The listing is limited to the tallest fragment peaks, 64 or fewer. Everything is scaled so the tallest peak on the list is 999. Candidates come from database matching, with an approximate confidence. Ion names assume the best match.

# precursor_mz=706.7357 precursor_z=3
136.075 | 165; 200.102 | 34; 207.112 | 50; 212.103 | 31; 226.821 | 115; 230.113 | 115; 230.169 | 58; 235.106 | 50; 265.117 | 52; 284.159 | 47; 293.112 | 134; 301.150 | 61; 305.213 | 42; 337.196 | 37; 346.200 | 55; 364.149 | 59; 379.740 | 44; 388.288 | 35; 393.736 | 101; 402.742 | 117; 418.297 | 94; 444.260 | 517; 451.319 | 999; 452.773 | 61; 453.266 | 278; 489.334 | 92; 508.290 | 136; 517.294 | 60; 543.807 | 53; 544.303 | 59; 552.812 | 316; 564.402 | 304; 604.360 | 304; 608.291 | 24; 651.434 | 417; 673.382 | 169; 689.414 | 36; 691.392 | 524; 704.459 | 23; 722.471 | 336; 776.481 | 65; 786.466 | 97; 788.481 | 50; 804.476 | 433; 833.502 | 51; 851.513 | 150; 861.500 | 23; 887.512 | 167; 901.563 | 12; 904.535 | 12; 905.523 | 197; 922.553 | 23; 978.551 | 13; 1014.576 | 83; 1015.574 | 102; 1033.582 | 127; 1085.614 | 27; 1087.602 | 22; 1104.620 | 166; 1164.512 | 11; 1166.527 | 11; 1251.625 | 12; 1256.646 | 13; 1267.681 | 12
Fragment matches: y1 = 451.319, y2 = 564.402, y3 = 651.434, y4 = 722.471, y5 = 851.513, y6 = 1014.576, y7 = 1085.614, b1 = 418.297, b2 = 489.334, b3 = 604.360, b4 = 691.392, b5 = 804.476, b6 = 905.523, b7 = 1033.582, b8 = 1104.620, b9 = 1267.681, y4-H2O = 704.459, y5-H2O = 833.502, b4-H2O = 673.382, b5-H2O = 786.466, b6-H2O = 887.512, b7-H2O = 1015.574, a5 = 776.481, int. QA = 200.102, int. AY-CO = 207.112, int. TQ-H2O = 212.103, int. TQ = 230.113, int. AY = 235.106, int. YE-CO = 265.117, int. YE = 293.112, int. TQA = 301.150, int. AYE = 364.149, immonium Y = 136.075, whole tag = 305.213
Candidate peptides:
1. (tmtpro)-LADSLTQAYEASIK(tmtpro) (65%)
2. (tmtpro)-IADSLTQAYEASIK(tmtpro) (35%)
The sequence fits with Ile and with Leu.
Neutral mass: 2117.185 Da

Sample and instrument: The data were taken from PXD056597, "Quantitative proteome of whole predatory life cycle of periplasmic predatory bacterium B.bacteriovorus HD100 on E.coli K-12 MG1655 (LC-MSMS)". The sample is from Bdellovibrio bacteriovorus HD100. Digestion: trypsin. Mass spectrometer: Orbitrap Fusion Lumos.